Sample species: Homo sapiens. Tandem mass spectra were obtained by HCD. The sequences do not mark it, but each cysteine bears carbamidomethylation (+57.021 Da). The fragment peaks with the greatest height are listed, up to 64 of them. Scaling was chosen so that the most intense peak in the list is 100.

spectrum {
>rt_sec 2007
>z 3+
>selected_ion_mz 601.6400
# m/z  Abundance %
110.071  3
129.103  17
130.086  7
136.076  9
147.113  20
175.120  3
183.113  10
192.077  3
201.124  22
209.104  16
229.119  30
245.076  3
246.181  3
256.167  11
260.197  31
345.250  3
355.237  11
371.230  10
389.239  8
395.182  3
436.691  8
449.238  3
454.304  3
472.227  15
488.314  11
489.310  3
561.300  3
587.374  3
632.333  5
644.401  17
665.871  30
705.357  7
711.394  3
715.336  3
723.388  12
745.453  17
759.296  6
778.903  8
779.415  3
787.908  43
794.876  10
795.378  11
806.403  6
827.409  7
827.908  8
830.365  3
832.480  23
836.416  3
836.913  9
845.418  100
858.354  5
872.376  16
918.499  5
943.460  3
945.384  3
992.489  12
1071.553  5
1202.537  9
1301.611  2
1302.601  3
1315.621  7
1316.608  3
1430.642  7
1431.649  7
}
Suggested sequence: IDEDERNVSTGVVELK [fairly confident, 90%]
Mods: none | Elemental formula: C75H127N21O30 | Monoisotopic mass: 1801.9058 Da | Precursor error: -4.2 ppm | Explained intensity: 67% | Protein: Synaptotagmin-12 (SYT12, Q8IV01) | Location: 242-257 | Species: Homo sapiens
What each peak is: 147.113 is y1; 260.197 is y2; 389.239 is y3; 488.314 is y4; 587.374 is y5; 644.401 is y6; 745.453 is y7; 832.480 is y8; 665.871 is y12²⁺; 723.388 is y13²⁺; 787.908 is y14²⁺; 845.418 is y15²⁺; 229.119 is b2; 872.376 is b7; 436.691 is b7²⁺; 1315.621 is b12; 129.103 is y1-H2O; 130.086 is y1-NH3; 371.230 is y3-H2O; 778.903 is y14-H2O²⁺; 836.416 is y15-H2O²⁺; 836.913 is y15-NH3²⁺; 201.124 is a2; 245.076 is DE internal; 256.167 is GVV internal